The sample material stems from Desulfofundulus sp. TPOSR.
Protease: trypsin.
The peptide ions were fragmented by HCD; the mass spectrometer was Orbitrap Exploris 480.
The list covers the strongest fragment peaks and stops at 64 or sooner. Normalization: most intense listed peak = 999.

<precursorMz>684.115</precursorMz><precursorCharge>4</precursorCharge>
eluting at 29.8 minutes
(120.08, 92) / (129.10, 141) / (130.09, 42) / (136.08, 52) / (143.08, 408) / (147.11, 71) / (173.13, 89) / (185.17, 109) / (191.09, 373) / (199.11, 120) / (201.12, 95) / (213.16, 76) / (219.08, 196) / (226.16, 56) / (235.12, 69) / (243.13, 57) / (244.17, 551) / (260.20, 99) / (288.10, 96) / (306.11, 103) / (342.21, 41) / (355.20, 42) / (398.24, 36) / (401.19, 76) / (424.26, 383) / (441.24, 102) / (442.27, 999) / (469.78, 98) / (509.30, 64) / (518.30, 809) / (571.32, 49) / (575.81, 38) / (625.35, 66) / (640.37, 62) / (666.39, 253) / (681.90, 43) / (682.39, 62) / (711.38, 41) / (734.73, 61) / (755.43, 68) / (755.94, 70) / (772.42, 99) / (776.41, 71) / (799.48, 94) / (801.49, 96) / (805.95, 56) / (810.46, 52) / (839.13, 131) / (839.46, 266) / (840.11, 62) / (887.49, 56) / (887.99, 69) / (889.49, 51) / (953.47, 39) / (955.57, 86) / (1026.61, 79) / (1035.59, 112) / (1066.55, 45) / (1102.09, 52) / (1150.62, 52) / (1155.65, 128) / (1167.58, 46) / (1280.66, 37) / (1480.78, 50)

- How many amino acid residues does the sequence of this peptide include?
  24 residues in total.

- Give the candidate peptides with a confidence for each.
  SMSLLADNKYTFIVDPHANKVEIK [99%]

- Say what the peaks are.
  147.11 → y1
260.20 → y2
801.49 → y7
469.78 → y8^2
1035.59 → y9
518.30 → y9^2
1150.62 → y10
575.81 → y10^2
625.35 → y11^2
681.90 → y12^2
755.43 → y13^2
805.95 → y14^2
887.49 → y15^2
734.73 → y19^3
772.42 → y20^3
839.13 → y22^3
219.08 → b2
306.11 → b3
129.10 → y1-H2O
130.09 → y1-NH3
509.30 → y9-H2O^2
288.10 → b3-H2O
401.19 → b4-H2O
191.09 → a2
120.08 → F immonium
136.08 → Y immonium
755.94 → y13^2 M+1
887.99 → y15^2 M+1
Likely also present: VIEAGVNLQVIGR, 2+, precursor 684.40. Ions: b2 213.16, b3 342.21, y7 799.48, y9 955.57, y10 1026.61, y11 1155.65